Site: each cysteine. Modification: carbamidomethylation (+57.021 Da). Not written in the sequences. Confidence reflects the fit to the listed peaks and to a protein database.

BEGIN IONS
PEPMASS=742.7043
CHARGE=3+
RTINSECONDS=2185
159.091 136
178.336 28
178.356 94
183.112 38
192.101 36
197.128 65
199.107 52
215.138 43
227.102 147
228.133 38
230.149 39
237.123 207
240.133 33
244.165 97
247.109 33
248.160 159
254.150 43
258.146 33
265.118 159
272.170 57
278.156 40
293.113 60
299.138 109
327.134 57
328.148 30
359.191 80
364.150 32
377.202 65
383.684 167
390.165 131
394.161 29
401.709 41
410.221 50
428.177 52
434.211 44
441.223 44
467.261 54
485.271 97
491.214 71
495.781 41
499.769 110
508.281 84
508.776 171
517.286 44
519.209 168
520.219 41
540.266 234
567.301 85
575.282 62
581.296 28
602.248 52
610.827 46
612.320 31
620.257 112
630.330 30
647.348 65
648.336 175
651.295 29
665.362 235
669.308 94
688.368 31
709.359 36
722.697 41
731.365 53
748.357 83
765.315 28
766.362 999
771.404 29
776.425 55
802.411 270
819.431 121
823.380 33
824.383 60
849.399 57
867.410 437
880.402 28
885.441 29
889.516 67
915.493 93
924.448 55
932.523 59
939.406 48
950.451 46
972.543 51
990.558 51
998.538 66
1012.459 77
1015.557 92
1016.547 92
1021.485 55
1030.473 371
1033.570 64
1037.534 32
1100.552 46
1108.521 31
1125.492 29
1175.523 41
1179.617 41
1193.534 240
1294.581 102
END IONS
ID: AGVKEYK(+43.01)LTYYTPEYETK [probable, 90%]
Modifications: carbamylation on K7; Monoisotopic mass: 2225.0892 Da; Share of listed intensity explained: 72%; Backbone bonds with an ion: 13 of 17; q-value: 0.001; Measured neutral mass: 2225.091 Da; Order not shown by the fragments: A1-V3, K4-E5, T17-K18
Assigned peaks: y6 at 766.362; y7 at 867.410; y8 at 1030.473; b7-NH3 at 802.411; y9 at 1193.534; y4 at 540.266; int TY-CO at 237.123; b6 at 648.336; b9-NH3++ at 508.776; int PEYE at 519.209; y6++ at 383.684; int TY at 265.118; y2 at 248.160; int PE at 227.102; int PEY at 390.165; b7 at 819.431; int PEYET at 620.257; int YY-CO at 299.138; y10 at 1294.581; b5 at 485.271; y5 at 669.308; b8-NH3 at 915.493; b9-NH3 at 1016.547; b9-H2O at 1015.557; b9-H2O++ at 508.281; y6-H2O at 748.357; y3-H2O at 359.191; y8-H2O at 1012.459; int YTPE at 491.214; y3 at 377.202; int LT-H2O at 197.128; b9 at 1033.570; int EY at 293.113; b8 at 932.523; y7-H2O at 849.399; int YY at 327.134; b5-H2O at 467.261; int TP at 199.107; int TYY at 428.177; b7++ at 410.221; y7++ at 434.211; b9++ at 517.286; int LT at 215.138; y9-H2O at 1175.523; b7-NH3++ at 401.709; y2-H2O at 230.149; b3 at 228.133; int KE-H2O at 240.133; int TY-H2O at 247.109; int KE at 258.146; int TPE at 328.148; b6-H2O at 630.330; int YET at 394.161; y5-H2O at 651.295

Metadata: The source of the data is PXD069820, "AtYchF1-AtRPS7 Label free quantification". Organism(s): Arabidopsis thaliana. Sample details: material: whole seedlings; time: 11 days old. The protease used was trypsin. The instrument was Orbitrap Fusion Lumos, and the fragmentation method was HCD.